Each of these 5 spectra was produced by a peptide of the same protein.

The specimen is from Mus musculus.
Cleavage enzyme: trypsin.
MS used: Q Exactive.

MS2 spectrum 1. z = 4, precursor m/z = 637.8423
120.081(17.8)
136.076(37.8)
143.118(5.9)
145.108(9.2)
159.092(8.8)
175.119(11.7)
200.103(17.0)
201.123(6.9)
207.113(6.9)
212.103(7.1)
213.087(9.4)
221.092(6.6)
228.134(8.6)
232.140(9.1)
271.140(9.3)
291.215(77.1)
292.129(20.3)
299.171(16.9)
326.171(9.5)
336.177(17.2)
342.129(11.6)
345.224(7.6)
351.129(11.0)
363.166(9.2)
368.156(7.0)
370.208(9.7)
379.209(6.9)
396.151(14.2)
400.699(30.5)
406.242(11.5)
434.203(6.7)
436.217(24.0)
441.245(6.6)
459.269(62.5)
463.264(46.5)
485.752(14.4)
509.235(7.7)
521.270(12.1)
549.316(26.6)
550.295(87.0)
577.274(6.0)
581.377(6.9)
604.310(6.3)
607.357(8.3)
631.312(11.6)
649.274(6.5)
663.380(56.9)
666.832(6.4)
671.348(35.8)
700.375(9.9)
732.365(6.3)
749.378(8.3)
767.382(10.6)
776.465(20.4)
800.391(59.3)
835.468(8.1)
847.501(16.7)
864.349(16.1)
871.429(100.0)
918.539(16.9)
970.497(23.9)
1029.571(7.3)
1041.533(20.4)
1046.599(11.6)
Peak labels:
m/z 136.076: Imm-Y
m/z 145.108: intact tag
m/z 200.103: internal-QA
m/z 201.123: internal-LS
m/z 212.103: internal-NP
m/z 213.087: internal-PD
m/z 221.092: internal-YG
m/z 228.134: internal-IN
m/z 232.140: b1
m/z 271.140: internal-QAA
m/z 291.215: y1
m/z 292.129: internal-AYG
m/z 299.171: internal-AVQ
m/z 342.129: internal-PDE
m/z 345.224: b2
m/z 363.166: internal-AYGA
m/z 370.208: internal-AAVQ
m/z 406.242: y2
m/z 459.269: b3
m/z 463.264: y3
m/z 550.295: y4
m/z 663.380: y5
m/z 671.348: b5
m/z 776.465: y6
m/z 800.391: b6
m/z 847.501: y7
m/z 871.429: b7
m/z 918.539: y8
m/z 970.497: b8
m/z 1029.571: y9-NH3
m/z 1041.533: b9
m/z 1046.599: y9
Shortlist:
  [+144.1021]-SINPDEAVAYGAAVQAAILSGDK[+144.1021] - 99%

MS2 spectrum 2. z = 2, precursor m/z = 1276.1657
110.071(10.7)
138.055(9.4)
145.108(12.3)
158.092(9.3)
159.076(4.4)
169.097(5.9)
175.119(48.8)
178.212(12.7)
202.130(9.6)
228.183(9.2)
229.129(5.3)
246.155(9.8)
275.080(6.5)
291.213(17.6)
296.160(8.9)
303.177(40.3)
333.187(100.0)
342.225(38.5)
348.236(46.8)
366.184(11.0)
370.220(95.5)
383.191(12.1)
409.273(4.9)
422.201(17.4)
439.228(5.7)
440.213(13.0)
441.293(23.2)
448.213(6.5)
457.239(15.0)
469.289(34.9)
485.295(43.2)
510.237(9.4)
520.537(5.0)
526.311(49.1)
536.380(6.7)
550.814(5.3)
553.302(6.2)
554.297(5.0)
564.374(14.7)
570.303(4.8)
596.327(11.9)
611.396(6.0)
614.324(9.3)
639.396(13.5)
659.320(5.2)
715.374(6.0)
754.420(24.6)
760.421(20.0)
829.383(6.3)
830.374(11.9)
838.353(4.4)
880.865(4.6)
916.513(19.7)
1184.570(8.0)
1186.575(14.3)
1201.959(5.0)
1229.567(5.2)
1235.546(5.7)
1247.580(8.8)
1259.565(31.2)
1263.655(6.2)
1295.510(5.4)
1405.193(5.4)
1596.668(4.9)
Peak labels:
m/z 110.071: Imm-H
m/z 145.108: intact tag
m/z 159.076: internal-GT
m/z 169.097: internal-PA
m/z 202.130: b1
m/z 291.213: y1
m/z 342.225: a3
m/z 348.236: y2
m/z 370.220: b3
m/z 441.293: a4
m/z 469.289: b4
m/z 485.295: y3
m/z 526.311: b5
m/z 596.327: y4-NH3
m/z 611.396: a6
m/z 639.396: b6
m/z 754.420: b7
m/z 760.421: y5
m/z 916.513: y7
Shortlist:
  [+144.1021]-GPAVGIDLGTTYSC[+57.0215]VGVFQHGK[+144.1021] - 99%

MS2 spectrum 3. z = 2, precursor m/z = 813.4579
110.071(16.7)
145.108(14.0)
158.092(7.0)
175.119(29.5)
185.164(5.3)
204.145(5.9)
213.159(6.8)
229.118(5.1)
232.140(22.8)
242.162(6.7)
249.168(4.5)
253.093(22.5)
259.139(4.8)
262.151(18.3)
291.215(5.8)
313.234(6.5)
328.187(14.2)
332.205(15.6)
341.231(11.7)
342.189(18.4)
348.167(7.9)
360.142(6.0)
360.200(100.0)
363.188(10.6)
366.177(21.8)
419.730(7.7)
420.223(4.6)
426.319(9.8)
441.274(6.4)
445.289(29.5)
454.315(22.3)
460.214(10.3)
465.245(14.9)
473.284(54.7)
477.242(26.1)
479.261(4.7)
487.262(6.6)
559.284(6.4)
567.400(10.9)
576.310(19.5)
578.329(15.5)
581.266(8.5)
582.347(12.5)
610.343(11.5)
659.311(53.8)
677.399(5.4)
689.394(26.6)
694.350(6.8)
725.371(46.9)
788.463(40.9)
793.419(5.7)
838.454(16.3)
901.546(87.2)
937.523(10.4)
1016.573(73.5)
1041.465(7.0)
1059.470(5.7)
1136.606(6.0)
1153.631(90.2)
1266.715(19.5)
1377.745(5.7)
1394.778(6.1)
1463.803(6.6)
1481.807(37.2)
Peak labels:
m/z 110.071: Imm-H
m/z 145.108: intact tag
m/z 158.092: y1-NH3
m/z 175.119: y1
m/z 185.164: internal-IV-CO
m/z 204.145: a1
m/z 213.159: internal-IV
m/z 229.118: internal-DI
m/z 232.140: b1
m/z 253.093: internal-HD
m/z 259.139: y2-NH3
m/z 328.187: internal-DIV
m/z 332.205: a2
m/z 342.189: b2-H2O
m/z 360.200: b2
m/z 366.177: internal-IHD
m/z 420.223: y4
m/z 441.274: internal-DIVL
m/z 445.289: a3
m/z 460.214: y5-NH3
m/z 465.245: internal-HDIV
m/z 473.284: b3
m/z 477.242: y5
m/z 479.261: internal-IHDI
m/z 559.284: y6-NH3
m/z 576.310: y6
m/z 582.347: a4
m/z 610.343: b4
m/z 689.394: y7
m/z 725.371: b5
m/z 788.463: y8
m/z 838.454: b6
m/z 901.546: y9
m/z 937.523: b7
m/z 1016.573: y10
m/z 1136.606: y11-NH3
m/z 1153.631: y11
m/z 1266.715: y12
m/z 1377.745: y13-NH3
m/z 1394.778: y13
Shortlist:
  [+144.1021]-SQIHDIVLVGGSTR - 99%

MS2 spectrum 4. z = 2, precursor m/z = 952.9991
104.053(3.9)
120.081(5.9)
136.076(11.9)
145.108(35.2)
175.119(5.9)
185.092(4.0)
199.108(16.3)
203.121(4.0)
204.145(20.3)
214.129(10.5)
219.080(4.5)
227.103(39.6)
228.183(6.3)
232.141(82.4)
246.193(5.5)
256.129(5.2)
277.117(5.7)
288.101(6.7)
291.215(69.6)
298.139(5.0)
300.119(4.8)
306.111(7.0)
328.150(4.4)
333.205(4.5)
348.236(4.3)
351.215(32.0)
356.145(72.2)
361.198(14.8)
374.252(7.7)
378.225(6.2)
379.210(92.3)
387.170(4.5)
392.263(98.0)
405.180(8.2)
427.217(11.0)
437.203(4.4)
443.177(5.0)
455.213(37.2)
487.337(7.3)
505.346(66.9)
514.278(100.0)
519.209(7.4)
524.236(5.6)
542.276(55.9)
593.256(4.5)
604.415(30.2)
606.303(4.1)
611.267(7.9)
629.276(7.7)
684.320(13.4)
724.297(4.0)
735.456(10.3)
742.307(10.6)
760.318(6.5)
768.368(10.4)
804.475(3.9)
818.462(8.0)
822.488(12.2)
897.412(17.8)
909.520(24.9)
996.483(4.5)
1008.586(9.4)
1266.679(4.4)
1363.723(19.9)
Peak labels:
m/z 104.053: Imm-M
m/z 120.081: Imm-F
m/z 136.076: Imm-Y
m/z 145.108: intact tag
m/z 199.108: internal-PE-CO
m/z 204.145: a1
m/z 219.080: internal-SM
m/z 227.103: internal-PE
m/z 232.141: b1
m/z 288.101: internal-SSM-H2O
m/z 291.215: y1
m/z 306.111: internal-SSM
m/z 351.215: a2
m/z 356.145: internal-PEE
m/z 361.198: b2-H2O
m/z 374.252: y2-H2O
m/z 379.210: b2
m/z 392.263: y2
m/z 405.180: internal-VSSM
m/z 455.213: internal-PEEV
m/z 487.337: y3-H2O
m/z 505.346: y3
m/z 514.278: a3
m/z 519.209: internal-YPEE
m/z 542.276: b3
m/z 604.415: y4
m/z 629.276: internal-PEEVSS
m/z 735.456: y5
m/z 768.368: b5
m/z 804.475: y6-H2O
m/z 822.488: y6
m/z 897.412: b6
m/z 909.520: y7
m/z 996.483: b7
m/z 1008.586: y8
m/z 1266.679: y10
m/z 1363.723: y11
Shortlist:
  [+144.1021]-SFYPEEVSSMVLTK[+144.1021] - 99%

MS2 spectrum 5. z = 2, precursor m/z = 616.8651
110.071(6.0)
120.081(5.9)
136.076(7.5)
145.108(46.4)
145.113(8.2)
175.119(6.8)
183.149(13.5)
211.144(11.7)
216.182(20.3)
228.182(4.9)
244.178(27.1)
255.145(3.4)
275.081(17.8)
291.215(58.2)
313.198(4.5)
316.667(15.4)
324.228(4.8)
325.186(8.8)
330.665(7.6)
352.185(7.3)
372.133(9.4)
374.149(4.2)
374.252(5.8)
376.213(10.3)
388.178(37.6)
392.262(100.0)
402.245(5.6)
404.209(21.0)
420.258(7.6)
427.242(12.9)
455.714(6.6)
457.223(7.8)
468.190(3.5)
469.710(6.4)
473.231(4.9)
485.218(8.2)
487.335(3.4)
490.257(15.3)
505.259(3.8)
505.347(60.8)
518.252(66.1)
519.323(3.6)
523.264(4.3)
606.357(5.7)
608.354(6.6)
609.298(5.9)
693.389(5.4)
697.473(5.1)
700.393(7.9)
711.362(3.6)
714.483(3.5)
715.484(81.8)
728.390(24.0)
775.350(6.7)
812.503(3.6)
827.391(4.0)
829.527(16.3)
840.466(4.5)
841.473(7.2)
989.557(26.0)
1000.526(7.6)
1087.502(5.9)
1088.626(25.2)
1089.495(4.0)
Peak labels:
m/z 145.108: intact tag
m/z 183.149: internal-PI-CO
m/z 211.144: internal-PI
m/z 216.182: a1
m/z 244.178: b1
m/z 275.081: internal-C[+57.0215]N
m/z 291.215: y1
m/z 324.228: internal-PII
m/z 325.186: internal-NPI
m/z 372.133: internal-C[+57.0215]NP
m/z 374.252: y2-H2O
m/z 376.213: a2
m/z 392.262: y2
m/z 404.209: b2
m/z 485.218: internal-C[+57.0215]NPI
m/z 487.335: y3-H2O
m/z 490.257: a3
m/z 505.347: y3
m/z 518.252: b3
m/z 608.354: precursor-NH3^2
m/z 697.473: y5-H2O
m/z 700.393: a5
m/z 711.362: b5-NH3
m/z 715.484: y5
m/z 728.390: b5
m/z 812.503: y6-NH3
m/z 829.527: y6
m/z 841.473: b6
m/z 989.557: y7
Shortlist:
  [+144.1021]-VC[+57.0215]NPIITK[+144.1021] - 99%

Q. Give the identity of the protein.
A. Heat shock cognate 71 kDa protein (Hspa8, P63017).

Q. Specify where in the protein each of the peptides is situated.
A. GPAVGIDLGTTYSCVGVFQHGK (4-25), SFYPEEVSSMVLTK (113-126), SQIHDIVLVGGSTR (329-342), SINPDEAVAYGAAVQAAILSGDK (362-384), VCNPIITK (602-609).

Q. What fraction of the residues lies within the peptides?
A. They cover 81 of 646 residues (13%).